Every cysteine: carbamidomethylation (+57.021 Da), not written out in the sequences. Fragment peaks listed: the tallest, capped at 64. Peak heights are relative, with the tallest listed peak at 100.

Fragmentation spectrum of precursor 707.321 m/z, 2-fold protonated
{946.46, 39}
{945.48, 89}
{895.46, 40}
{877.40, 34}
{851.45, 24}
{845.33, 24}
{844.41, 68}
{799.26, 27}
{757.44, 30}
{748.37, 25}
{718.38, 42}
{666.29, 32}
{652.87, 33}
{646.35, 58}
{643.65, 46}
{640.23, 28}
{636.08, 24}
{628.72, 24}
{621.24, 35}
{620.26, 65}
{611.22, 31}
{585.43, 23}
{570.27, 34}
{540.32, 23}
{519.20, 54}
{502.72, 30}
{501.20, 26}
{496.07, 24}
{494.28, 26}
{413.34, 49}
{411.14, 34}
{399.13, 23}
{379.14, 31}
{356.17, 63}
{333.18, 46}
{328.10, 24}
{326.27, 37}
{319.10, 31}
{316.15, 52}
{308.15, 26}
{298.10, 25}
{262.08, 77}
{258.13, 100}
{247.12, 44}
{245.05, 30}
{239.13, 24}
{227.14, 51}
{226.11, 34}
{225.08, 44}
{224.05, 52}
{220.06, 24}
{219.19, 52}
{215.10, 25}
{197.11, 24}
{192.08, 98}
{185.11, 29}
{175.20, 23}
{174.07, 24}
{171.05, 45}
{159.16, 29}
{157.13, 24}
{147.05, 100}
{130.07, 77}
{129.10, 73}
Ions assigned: 147.05 y1+, 262.08 y2+, 333.18 y3+, 519.20 y4+, 620.26 y5+, 757.44 y6+, 379.14 y6++, 844.41 y7+, 945.48 y8+, 227.14 b2+, 356.17 b3+, 570.27 b5+, 895.46 b8+, 129.10 y1-H2O+, 501.20 y4-H2O+, 585.43 y10-H2O++, 640.23 b6-NH3+, 328.10 a3+, 159.16 immonium W, 621.24 y5+ 13C, 845.33 y7+ 13C, 946.46 y8+ 13C
Call: [Ammonia-loss]-QDELTSHTWADK
ID confidence: 0.99
Modified residues: ammonia loss on the N-terminus; Cleavages seen: 10 of 11; Neutral mass: 1412.627 Da; Order not fixed by the main ion series: Q1-D2

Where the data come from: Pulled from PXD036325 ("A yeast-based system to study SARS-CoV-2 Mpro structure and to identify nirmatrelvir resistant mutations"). Organisms in this study: Saccharomyces cerevisiae and Caenorhabditis elegans. Instrument used: Orbitrap Fusion Lumos. The fragment scans are low resolution (about ±0.5 m/z).